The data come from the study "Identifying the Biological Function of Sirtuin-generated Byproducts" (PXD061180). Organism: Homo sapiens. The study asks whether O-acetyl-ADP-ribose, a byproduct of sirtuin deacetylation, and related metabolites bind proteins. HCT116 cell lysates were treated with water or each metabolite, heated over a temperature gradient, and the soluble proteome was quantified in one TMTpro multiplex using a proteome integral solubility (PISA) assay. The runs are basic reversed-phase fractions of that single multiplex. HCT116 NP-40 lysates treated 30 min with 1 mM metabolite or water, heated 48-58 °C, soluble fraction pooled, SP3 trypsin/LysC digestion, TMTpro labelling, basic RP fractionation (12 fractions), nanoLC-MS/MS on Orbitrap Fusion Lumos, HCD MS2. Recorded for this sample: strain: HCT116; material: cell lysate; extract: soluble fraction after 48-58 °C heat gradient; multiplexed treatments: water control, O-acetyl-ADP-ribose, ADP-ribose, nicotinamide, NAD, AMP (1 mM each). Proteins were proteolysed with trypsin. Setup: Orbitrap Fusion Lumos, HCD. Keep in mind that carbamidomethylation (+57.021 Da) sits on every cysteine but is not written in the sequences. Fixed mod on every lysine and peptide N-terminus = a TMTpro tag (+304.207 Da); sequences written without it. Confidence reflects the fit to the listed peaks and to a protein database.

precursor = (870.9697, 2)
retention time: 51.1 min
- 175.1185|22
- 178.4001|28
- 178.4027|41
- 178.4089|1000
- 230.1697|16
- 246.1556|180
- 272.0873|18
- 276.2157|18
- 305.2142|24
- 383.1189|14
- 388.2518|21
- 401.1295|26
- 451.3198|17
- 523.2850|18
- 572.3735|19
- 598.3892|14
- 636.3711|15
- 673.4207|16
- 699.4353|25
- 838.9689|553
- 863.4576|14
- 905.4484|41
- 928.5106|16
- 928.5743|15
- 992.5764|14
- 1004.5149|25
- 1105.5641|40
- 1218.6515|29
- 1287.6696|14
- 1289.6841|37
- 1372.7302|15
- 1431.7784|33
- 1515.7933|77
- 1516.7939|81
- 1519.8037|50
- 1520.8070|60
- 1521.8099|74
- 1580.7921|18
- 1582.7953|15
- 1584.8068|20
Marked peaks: y1 175.1185, y2 246.1556, y9 905.4484, y10 1004.5149, y11 1105.5641, y12 1218.6515, y13 1289.6841, b2 523.2850, b3 636.3711, b7 992.5764, b3-CH4SO 572.3735, b4-CH4SO 673.4207, b7-CH4SO 928.5743, b12-CH4SO 1431.7784, precursor-CH4SO(2+) 838.9689, cleaved tag 305.2142
Possible sequences:
* M[Oxidation]ALTVGVGTVMDAR (99%)
PTMs: oxidation on M1
Chemical formula: C67[13C]7H130N18[15N]2O23S2
Calculated mass: 1739.9235 Da
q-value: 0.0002
Precursor neutral mass: 1739.925 Da
Stretches of unproven order: G6-V7, G8-D12